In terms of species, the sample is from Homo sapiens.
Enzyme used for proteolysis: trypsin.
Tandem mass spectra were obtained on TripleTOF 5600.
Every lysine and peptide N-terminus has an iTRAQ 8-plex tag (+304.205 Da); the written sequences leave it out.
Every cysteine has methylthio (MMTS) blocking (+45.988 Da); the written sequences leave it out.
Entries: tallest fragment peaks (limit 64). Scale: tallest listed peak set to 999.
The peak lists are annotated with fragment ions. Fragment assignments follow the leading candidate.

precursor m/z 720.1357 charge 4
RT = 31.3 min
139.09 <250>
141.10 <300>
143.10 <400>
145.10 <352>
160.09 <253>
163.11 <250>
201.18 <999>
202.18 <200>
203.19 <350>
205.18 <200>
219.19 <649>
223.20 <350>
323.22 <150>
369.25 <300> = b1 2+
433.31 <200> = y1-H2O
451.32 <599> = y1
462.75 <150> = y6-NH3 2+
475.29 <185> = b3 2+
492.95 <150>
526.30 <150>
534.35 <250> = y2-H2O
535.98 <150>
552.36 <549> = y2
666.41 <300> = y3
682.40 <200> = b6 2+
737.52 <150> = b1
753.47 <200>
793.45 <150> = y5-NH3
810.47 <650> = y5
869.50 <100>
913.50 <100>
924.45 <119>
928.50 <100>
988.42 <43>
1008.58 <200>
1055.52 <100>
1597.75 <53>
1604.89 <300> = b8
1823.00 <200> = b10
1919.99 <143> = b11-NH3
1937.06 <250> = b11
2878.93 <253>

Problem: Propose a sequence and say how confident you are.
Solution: KPDREEIQMSNMGSNTK (99%)

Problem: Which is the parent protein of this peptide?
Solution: Catenin delta-1 (CTNND1, O60716), residues 882 to 898.

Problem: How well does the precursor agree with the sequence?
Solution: By calculation the m/z is 720.1386, which means an error of -4.0 ppm.